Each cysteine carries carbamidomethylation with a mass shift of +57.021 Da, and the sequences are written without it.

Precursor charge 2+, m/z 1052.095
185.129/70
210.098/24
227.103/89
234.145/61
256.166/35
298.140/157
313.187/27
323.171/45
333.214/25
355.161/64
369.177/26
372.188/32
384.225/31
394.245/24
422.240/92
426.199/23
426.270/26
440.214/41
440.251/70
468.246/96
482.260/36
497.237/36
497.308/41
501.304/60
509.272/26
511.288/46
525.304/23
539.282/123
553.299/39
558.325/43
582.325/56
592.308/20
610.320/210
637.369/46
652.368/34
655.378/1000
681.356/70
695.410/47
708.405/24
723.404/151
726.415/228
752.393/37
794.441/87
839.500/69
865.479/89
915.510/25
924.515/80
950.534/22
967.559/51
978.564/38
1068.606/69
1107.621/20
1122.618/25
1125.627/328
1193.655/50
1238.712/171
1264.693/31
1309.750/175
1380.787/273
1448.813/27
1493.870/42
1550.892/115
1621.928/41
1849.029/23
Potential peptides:
1. IAAPEAGIAALGTQLAPGPAVSK (confidence 0.99)
PTMs: none
Theoretical neutral mass: 2102.1736 Da
Matched intensity: 88%
Source protein: Hydrogenase maturation factor HypB (hypB, P31902)
Location: 337-359
Protein's organism: Cupriavidus necator
Measured neutral mass: 2102.175 Da
Residues whose order the peaks leave open: I1-A2, P4-E5, P19-A20, S22-K23
Annotation: y2 +SK 234.145, y3 +V 333.214, y5 +PA 501.304, y6 +G 558.325, y7 +P 655.378, y8 +A 726.415, y9 +L 839.500, y10 +Q 967.559, y11 +T 1068.606, y12 +G 1125.627, y13 +L 1238.712, y14 +A 1309.750, y15 +A 1380.787, y16 +I 1493.870, y17 +G 1550.892, y18 +A 1621.928, y20^2 +PE 924.515, b2 +IA 185.129, b3 +A 256.166, b5 +PE 482.260, b6 +A 553.299, b7 +G 610.320, b8 +I 723.404, b9 +A 794.441, b10 +A 865.479, b11 +L 978.564, b14 +GTQ 1264.693, b16 +LA 1448.813, y7-H2O 637.369, y8-H2O 708.405, y10-NH3 950.534, y12-H2O 1107.621, y20-H2O^2 915.510, b7-H2O 592.308, a6 525.304, a7 582.325, a8 695.410, int. PE 227.103, int. APE 298.140, int. QLA 313.187, int. APGP 323.171, int. PEAG 355.161, int. AAPE 369.177, int. PGPAV 422.240, int. PEAGI 468.246, int. PGPAVS 509.272, int. PEAGIA 539.282

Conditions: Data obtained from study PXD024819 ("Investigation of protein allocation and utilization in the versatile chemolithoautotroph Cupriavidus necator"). Organism: Cupriavidus necator H16. Recorded for this sample: strain: H16 (DSM 428); genome: GCA_000009285.2; material: whole cells; setting: chemostat steady state; medium: minimal medium, ammonium limitation (fructose carbon source); dilution rate: 0.20 per hour. Digestion was done with trypsin. Acquired on Q Exactive HF with HCD.